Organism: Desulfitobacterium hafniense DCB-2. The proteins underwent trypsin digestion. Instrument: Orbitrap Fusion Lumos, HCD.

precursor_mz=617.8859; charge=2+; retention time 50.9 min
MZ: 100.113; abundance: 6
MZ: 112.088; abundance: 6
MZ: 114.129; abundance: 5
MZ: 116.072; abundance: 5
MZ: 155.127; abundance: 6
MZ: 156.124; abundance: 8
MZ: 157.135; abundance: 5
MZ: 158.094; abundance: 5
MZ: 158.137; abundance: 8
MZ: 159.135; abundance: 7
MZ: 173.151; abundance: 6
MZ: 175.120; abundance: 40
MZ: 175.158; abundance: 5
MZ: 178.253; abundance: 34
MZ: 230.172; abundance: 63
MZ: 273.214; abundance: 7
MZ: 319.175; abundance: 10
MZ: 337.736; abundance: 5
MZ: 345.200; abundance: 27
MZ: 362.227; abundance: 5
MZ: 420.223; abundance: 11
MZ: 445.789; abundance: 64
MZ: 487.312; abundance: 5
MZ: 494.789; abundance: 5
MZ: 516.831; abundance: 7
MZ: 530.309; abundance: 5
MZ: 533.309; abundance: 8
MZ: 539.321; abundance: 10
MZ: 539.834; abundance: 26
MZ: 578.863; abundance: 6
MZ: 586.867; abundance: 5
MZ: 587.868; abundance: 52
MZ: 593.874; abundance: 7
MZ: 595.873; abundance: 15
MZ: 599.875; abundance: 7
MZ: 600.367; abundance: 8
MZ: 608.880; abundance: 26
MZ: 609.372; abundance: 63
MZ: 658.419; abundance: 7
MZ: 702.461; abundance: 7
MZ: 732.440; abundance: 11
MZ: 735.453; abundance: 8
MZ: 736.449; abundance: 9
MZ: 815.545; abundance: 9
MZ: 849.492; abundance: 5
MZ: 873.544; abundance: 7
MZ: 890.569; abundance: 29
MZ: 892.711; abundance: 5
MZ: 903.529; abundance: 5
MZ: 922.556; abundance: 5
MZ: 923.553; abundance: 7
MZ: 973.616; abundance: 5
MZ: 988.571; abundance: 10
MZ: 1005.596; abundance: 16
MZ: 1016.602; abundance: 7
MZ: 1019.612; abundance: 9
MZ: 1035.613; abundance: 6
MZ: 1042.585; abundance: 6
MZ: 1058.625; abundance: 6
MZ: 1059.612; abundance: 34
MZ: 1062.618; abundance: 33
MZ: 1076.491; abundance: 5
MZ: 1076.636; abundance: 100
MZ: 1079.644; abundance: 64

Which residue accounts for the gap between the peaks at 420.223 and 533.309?
The match is leucine or isoleucine (L/I): gap 113.086, residue mass 113.084.

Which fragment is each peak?
* 175.120 = y1+
* 319.175 = y3+
* 420.223 = y4+
* 533.309 = y5+
* 890.569 = y6+
* 445.789 = y6++
* 345.200 = b1+
* 702.461 = b2+
* 815.545 = b3+
* 973.616 = b5+
* 487.312 = b5++
* 158.094 = y1-NH3+
* 873.544 = y6-NH3+
* 608.880 = precursor-H2O++
* 609.372 = precursor-NH3++
* 112.088 = immonium R-NH3
* 230.172 = whole tag

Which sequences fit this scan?
(+229.16)-DK(+229.16)LTGSR
Confidence in the match: very high, 98%

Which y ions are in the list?
y1, y3, y4, y5 and y6.

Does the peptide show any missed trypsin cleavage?
The chain stayed uncut after K2, which makes 1.

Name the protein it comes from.
Saccharopine dehydrogenase (Dhaf_1555, B8FP80), residues 45 to 51.

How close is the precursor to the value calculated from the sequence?
m/z (calc) = 617.8796; error = +10.2 ppm.